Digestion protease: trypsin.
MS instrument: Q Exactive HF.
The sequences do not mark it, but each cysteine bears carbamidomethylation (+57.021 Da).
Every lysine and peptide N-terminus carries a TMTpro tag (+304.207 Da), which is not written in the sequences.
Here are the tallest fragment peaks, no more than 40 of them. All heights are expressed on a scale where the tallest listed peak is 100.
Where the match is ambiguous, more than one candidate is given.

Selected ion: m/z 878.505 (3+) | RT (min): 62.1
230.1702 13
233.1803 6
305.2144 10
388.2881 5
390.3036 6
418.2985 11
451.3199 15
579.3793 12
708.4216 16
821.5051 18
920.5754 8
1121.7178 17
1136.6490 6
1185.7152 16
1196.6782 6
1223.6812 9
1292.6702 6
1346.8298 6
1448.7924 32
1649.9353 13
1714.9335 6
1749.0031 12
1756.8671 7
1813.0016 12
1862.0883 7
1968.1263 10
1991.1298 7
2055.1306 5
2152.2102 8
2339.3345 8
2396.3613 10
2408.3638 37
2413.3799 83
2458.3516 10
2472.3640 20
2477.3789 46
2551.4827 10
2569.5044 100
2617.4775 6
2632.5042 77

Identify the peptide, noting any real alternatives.
LM(ox)TSKPQSSEVLEQK
ID confidence: 0.99

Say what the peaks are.
| m/z | ion |
|---|---|
| 305.2144 | intact tag |
| 390.3036 | a1 |
| 418.2985 | b1 |
| 451.3199 | y1 |
| 579.3793 | y2 |
| 708.4216 | y3 |
| 821.5051 | y4 |
| 920.5754 | y5 |
| 1121.7178 | b5-CH4SO |
| 1136.6490 | y7 |
| 1185.7152 | b5 |
| 1223.6812 | y8 |
| 1346.8298 | b7-CH4SO |
| 1448.7924 | y10 |
| 1649.9353 | b10-CH4SO |
| 1749.0031 | b11-CH4SO |
| 1813.0016 | b11 |
| 1862.0883 | b12-CH4SO |
| 1968.1263 | y12 |
| 1991.1298 | b13-CH4SO |
| 2055.1306 | b13 |
| 2152.2102 | y14-CH4SO |

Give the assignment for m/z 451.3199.
m/z 451.3199 is labelled y1, which refers to the last residue (K), charge 1+.